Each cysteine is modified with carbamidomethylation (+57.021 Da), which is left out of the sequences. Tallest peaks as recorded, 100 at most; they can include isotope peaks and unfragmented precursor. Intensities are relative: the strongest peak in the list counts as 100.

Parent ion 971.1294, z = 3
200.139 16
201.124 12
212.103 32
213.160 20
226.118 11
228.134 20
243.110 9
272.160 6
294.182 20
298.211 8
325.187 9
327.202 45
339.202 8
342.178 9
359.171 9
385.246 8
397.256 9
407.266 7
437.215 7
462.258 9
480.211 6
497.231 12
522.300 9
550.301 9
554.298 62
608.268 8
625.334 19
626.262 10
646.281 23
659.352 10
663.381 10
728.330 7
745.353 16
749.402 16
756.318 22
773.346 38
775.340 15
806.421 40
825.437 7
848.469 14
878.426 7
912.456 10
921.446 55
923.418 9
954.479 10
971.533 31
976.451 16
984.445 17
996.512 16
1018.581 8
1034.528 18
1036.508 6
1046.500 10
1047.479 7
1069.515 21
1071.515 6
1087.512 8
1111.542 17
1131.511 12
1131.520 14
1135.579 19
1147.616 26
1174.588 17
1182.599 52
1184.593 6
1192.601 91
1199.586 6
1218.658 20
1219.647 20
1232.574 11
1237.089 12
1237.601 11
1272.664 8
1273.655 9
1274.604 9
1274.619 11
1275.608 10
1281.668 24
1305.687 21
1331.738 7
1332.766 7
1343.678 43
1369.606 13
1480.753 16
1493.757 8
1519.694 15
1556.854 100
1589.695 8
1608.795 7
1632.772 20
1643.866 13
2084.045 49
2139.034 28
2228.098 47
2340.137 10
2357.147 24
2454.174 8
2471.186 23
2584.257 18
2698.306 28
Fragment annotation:
407.27: y3
659.35: y5
806.42: y6
921.45: y7
1034.53: y8
1135.58: y9
1192.60: y10
1305.69: y11
1493.76: y13
1608.80: y14
2139.03: y19
212.10: b2
325.19: b3
497.23: b5
773.35: b7
984.45: b9
1131.51: b10
1174.59: y10-H2O
480.21: b5-NH3
608.27: b6-H2O
756.32: b7-NH3
745.35: a7
272.16: internal TIG
359.17: internal FPN
385.25: internal IGTI
646.28: internal PNFTAD
Best match: PNLGDEFPNFTADSTIGTIN[Deamidated]FHDFIK, secure, 98%
Formula: C133H191N31O43; Mass error: -1.7 ppm; Intensity explained: 30%; Protein match: Thioredoxin domain-containing protein (NEMVEDRAFT_v1g234225, A7RMT9); Species: Nematostella vectensis; Precursor neutral mass: 2910.366 Da; Order not shown by the fragments: P1-N2, G4-D5, E6-F7, P8-N9, T11-A12, S14-T15, H22-D23, F24-K26

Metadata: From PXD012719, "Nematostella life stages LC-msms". The sample originates from Nematostella vectensis. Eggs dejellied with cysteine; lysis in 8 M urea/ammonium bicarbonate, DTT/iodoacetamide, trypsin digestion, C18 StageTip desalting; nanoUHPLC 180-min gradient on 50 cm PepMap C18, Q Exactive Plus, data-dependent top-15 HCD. Digestion of the proteins employed trypsin. Fragment m/z values are singly charged equivalents where a charge could be assigned, and as recorded otherwise.